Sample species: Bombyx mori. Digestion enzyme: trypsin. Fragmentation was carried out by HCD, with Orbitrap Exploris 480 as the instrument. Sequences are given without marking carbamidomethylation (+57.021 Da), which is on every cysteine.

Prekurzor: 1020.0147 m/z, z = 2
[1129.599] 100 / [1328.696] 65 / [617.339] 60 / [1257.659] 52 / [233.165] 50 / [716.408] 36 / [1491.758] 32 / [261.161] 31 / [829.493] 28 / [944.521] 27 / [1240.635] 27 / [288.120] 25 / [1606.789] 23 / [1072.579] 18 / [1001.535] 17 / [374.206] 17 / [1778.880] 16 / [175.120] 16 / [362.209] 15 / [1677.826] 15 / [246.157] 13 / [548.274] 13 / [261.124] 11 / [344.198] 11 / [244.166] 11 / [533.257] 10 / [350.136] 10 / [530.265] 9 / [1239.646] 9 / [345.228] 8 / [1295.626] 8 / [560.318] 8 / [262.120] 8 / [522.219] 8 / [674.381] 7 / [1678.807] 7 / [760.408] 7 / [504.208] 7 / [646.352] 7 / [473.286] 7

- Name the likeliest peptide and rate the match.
  FITADYAQGQDIVGSQVAR - 99%

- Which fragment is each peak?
  1129.599 y11 | 1328.696 y13 | 617.339 y6 | 1257.659 y12 | 233.165 a2 | 716.408 y7 | 1491.758 y14 | 261.161 b2 | 829.493 y8 | 944.521 y9 | 1240.635 y12-NH3 | 288.120 int TAD | 1606.789 y15 | 1072.579 y10 | 1778.880 y17 | 175.120 y1 | 362.209 b3 | 1677.826 y16 | 246.157 y2 | 548.274 b5 | 344.198 b3-H2O | 350.136 int ADY | 530.265 b5-H2O | 1239.646 y12-H2O | 345.228 y3 | 560.318 y5 | 473.286 y4